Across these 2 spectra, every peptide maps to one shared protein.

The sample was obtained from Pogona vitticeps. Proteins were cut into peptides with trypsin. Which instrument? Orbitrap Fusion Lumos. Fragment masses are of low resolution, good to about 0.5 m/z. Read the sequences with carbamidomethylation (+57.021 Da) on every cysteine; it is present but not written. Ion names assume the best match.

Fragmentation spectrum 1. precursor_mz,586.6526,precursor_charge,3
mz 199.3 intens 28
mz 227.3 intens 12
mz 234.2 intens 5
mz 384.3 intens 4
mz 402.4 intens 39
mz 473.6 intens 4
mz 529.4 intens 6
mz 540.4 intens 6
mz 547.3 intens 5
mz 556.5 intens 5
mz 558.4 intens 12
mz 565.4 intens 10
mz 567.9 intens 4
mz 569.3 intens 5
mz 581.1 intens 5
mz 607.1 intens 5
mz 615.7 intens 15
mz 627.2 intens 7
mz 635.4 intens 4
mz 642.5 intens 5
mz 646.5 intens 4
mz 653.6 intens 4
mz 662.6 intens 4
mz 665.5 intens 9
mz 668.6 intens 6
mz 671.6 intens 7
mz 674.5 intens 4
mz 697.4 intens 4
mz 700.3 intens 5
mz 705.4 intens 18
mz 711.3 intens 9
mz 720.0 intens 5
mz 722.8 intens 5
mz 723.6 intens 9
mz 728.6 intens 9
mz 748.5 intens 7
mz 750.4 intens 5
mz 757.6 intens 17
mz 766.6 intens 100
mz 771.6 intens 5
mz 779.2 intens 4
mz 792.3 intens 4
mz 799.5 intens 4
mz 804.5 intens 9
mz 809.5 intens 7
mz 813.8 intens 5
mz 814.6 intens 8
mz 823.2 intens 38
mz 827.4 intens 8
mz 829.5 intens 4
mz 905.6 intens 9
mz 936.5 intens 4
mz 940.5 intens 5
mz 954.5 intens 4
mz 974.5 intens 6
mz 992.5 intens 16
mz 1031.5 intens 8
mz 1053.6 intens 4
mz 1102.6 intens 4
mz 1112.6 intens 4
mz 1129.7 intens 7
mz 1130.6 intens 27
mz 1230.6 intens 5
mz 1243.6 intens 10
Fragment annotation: 234.2 [y2 +SK], 402.4 [y4 +PA], 558.4 [y6 +GV], 705.4 [y7 +F], 804.5 [y8 +V], 905.6 [y9 +T], 992.5 [y10 +S], 1129.7 [y11 +H], 565.4 [y11 2+], 615.7 [y12 2+ +T], 665.5 [y13 2+ +V], 766.6 [y15 2+ +SD], 823.2 [y16 2+ +L], 227.3 [b2 +IL], 954.5 [b9], 1053.6 [b10 +V], 540.4 [y6-H2O], 757.6 [y15-H2O 2+], 748.5 [b7-H2O], 936.5 [b9-H2O], 199.3 [a2]
Leading candidate: ILSDVTHSTVFGVPASK
Probability correct: 0.99
Alternative assignments: none

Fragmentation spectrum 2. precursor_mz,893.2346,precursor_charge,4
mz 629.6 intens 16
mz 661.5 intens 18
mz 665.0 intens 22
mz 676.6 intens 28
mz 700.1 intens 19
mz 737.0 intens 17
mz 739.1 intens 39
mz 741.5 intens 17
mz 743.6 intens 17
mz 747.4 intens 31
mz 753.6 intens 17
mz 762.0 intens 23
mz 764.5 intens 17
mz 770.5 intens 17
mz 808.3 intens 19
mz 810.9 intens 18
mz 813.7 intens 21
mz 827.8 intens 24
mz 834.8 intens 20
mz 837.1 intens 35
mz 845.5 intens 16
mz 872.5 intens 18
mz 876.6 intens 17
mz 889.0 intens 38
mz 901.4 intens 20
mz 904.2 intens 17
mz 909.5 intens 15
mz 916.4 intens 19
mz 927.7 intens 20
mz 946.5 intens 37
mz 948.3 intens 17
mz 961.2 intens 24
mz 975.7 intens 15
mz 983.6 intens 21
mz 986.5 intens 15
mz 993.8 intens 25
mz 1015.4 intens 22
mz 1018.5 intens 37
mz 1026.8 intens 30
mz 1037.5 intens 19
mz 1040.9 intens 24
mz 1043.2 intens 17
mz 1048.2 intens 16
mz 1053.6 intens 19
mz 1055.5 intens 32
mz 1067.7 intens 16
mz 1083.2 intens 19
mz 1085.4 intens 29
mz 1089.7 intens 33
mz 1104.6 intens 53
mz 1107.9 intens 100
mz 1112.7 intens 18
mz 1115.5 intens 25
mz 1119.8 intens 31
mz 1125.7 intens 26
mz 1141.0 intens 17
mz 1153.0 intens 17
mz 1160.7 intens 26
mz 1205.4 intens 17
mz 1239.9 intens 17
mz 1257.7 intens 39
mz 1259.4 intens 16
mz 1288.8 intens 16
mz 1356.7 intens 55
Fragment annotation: 747.4 [y7], 876.6 [y8 +E], 1018.5 [y10 +AA], 1089.7 [y11 +A], 1160.7 [y12 +A], 1288.8 [y13 +Q], 872.5 [y17 2+], 1107.9 [y22 2+], 739.1 [y22 3+], 1259.4 [y25 2+ +FGV], 1053.6 [b10], 1257.7 [b12 +FG], 1356.7 [b13 +V], 889.0 [precursor-H2O 4+]
Leading candidate: ILSDVTHSTVFGVPASKSTQLLQAAAAEASLNKSK
Probability correct: 0.99
Alternative assignments: none

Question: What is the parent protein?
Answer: AP2-associated protein kinase 1 isoform X1 (AAK1, A0ABM5EP71).

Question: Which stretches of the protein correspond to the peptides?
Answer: ILSDVTHSTVFGVPASK (637-653), ILSDVTHSTVFGVPASKSTQLLQAAAAEASLNKSK (637-671).

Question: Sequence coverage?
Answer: Sequence coverage: 35/1130 residues, 3%.